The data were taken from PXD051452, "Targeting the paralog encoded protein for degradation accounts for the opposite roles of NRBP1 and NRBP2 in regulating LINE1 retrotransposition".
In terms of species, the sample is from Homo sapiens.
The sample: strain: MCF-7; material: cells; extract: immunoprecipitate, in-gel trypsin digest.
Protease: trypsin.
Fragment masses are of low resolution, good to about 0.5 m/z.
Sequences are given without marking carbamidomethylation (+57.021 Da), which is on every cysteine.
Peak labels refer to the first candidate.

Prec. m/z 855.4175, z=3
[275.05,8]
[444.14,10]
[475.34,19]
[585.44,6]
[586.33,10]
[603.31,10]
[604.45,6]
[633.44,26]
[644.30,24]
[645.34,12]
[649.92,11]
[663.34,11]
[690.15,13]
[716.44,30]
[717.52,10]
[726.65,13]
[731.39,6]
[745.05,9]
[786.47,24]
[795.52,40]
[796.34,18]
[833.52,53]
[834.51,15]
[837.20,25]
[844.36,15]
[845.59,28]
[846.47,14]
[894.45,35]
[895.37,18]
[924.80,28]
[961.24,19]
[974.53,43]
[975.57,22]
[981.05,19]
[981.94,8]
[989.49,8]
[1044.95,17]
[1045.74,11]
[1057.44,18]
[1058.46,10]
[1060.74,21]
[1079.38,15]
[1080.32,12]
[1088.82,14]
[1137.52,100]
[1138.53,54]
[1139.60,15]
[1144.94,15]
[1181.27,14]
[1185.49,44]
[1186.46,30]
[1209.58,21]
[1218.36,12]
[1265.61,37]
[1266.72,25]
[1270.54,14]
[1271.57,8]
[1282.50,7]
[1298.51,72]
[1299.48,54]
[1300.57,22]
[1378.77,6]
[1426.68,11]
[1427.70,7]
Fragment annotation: 585.44 [y5-H2O]; 586.33 [y5-NH3 or b5-H2O]; 603.31 [y5]; 924.80 [y16++]; 981.05 [y17++]; 1218.36 [y21++]
Likeliest peptide: EACKDLE[Methyl]LACETIEITAAPKCK (0.20); else EACKDLELACETIE[Methyl]ITAAPKCK (0.10)
Measured neutral mass: 2563.231 Da